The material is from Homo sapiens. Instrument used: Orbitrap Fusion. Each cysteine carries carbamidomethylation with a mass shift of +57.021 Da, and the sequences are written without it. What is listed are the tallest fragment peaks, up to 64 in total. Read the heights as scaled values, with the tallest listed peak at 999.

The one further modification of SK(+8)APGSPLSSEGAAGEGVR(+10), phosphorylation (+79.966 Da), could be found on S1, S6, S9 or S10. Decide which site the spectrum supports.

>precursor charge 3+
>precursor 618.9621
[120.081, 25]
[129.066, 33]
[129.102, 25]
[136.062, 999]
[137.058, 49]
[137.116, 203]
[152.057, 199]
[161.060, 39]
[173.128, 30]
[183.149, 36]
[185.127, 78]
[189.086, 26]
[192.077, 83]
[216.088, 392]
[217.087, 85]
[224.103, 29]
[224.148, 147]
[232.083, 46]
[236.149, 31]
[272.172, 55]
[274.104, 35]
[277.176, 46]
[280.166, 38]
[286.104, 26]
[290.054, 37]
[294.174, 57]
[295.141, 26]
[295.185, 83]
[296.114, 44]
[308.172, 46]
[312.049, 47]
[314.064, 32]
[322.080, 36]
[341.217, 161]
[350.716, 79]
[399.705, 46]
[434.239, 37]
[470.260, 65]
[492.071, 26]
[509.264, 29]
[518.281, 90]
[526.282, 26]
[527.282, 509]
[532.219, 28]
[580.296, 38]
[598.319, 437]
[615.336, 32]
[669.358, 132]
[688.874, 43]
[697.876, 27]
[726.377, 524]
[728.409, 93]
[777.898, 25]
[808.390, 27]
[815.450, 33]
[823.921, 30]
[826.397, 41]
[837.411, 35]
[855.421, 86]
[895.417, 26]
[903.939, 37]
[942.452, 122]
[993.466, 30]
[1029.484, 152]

b8 at 826.397 and y11 at 1029.484: consistent with S6, not with S9. S6, not S10, is consistent with b8 at 826.397, y10 at 942.452 and y11 at 1029.484. When tested against b2 at 224.148 and b3 at 295.185, the placement at S6 holds and the placement at S1 does not. Site = S6; peptide = SK(+8)APGS(ph)PLSSEGAAGEGVR(+10).

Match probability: 0.99
Annotation: 129.066: int. GA, 185.127: y1, 189.086: int. SE-CO, 217.087: int. SE, 224.148: b2, 274.104: int. SEG, 277.176: b3-H2O, 295.185: b3, 308.172: b7-H3PO4++, 322.080: int. PGS(ph), 341.217: y3, 470.260: y4, 518.281: b6-H3PO4, 527.282: y5, 532.219: int. PGS(ph)PL, 598.319: y6, 615.336: b7-H3PO4, 669.358: y7, 726.377: y8, 808.390: b8-H2O, 815.450: b9-H3PO4, 826.397: b8, 837.411: y9-H2O, 855.421: y9, 895.417: b9-H2O, 942.452: y10, 1029.484: y11